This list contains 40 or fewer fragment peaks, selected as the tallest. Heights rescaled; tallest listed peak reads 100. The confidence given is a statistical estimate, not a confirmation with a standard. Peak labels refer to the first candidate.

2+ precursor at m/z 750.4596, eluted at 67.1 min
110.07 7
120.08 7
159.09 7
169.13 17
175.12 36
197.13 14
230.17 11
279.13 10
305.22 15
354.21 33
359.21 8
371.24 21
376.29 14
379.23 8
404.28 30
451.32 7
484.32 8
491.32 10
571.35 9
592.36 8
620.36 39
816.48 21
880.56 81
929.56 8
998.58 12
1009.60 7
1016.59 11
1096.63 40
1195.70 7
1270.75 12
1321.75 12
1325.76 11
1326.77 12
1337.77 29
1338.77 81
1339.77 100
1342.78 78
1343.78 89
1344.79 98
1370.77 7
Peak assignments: 175.12 y1 +R | 371.24 y3 +PV | 484.32 y4 +L | 571.35 y5 +S | 880.56 y8 +PVL | 1009.60 y9 +E | 1096.63 y10 +S | 404.28 b1 +[TMTpro]-V | 491.32 b2 +S | 620.36 b3 +E | 816.48 b5 +PV | 929.56 b6 +L | 1016.59 b7 +S | 354.21 y3-NH3 | 998.58 b7-H2O | 376.29 a1 | 592.36 a3 | 305.22 whole tag
Matches:
1. [TMTpro]-VSEPVLSLPVR (confidence 0.99)
Calculated monoisotopic mass: 1498.9044 Da
Precursor mass error: +0.2 ppm
Cleavages seen: 8 of 10
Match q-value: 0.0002
From protein: RNA demethylase ALKBH5 (ALKBH5, Q6P6C2)
Location: 239-249
Protein's organism: Homo sapiens

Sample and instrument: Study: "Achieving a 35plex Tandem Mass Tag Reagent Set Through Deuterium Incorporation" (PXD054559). The biological source of the sample is Homo sapiens. The sample: material: cells. Proteins were digested with trypsin. Method used for fragmentation: HCD.